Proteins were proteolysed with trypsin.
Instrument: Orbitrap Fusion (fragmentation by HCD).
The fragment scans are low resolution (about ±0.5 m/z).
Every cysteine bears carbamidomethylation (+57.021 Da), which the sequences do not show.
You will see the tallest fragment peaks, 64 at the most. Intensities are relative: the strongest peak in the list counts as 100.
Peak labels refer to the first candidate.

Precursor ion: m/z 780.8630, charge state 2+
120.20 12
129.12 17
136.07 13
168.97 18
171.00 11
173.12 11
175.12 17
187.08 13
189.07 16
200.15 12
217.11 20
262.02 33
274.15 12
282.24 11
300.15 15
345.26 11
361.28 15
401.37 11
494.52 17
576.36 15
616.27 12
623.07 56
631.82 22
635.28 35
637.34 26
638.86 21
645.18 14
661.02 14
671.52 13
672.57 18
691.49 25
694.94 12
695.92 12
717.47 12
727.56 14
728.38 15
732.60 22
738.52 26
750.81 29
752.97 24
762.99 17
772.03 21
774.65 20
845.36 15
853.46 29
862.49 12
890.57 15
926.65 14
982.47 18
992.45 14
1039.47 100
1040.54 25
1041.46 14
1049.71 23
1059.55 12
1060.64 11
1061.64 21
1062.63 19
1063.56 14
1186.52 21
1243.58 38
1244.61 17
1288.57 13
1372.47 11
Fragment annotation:
175.12: y1
262.02: y2
361.28: y3
637.34: y5
738.52: y6
853.46: y7
982.47: y8
1039.47: y9
1186.52: y10
1243.58: y11
189.07: b2
171.00: b2-H2O
300.15: b3-H2O
772.03: precursor-H2O^2
120.20: F immonium
136.07: Y immonium
1040.54: y9 13C
1244.61: y11 13C
Top candidate: TSEGFGEDTYLVSR [high]
Mods: none
Cleavages seen: 11 of 13
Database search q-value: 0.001
Observed mass: 1559.711 Da
Stretches of unproven order: T1-S2, Y10-L11